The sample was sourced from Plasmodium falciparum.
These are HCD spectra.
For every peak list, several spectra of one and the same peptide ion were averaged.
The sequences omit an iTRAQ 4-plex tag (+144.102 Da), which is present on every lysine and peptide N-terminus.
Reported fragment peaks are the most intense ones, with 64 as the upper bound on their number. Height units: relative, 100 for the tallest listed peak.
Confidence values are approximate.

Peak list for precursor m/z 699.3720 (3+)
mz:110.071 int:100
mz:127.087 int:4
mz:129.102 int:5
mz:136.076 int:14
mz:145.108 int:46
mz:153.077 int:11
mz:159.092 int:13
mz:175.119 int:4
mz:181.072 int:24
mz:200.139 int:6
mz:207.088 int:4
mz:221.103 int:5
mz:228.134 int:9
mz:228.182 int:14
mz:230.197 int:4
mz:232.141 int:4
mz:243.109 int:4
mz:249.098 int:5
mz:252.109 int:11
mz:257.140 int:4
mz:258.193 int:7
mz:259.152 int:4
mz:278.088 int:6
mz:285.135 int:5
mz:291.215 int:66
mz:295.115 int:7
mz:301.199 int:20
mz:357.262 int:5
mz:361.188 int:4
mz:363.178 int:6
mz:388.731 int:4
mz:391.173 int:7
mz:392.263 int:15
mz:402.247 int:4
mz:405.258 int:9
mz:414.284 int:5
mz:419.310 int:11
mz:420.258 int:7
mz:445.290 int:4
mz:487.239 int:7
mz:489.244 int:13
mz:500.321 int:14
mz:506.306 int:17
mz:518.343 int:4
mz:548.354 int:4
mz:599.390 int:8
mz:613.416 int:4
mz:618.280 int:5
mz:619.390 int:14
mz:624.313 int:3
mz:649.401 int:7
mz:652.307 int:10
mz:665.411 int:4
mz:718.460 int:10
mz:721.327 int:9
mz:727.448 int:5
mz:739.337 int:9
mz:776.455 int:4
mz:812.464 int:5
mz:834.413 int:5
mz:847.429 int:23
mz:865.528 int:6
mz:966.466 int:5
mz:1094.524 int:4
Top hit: SEQYSINQHFVINTK 0.99
Mods: only the fixed ones; Molecular formula: C88[13C]6H146N24[15N]2O28; Explained intensity: 56%
Identified fragments:
mz,ion
110.071,immonium H
291.215,y1
145.108,tag ion
506.306,y3
392.263,y2
136.076,immonium Y
619.390,y4
489.244,b3
718.460,y5
652.307,b4
721.327,b5-H2O
739.337,b5
228.134,int IN
865.528,y6
200.139,int IN-CO
285.135,int HF
966.466,b7
834.413,b6-H2O
232.141,b1
257.140,int HF-CO
243.109,int NQ
1094.524,b8
361.188,b2
624.313,a4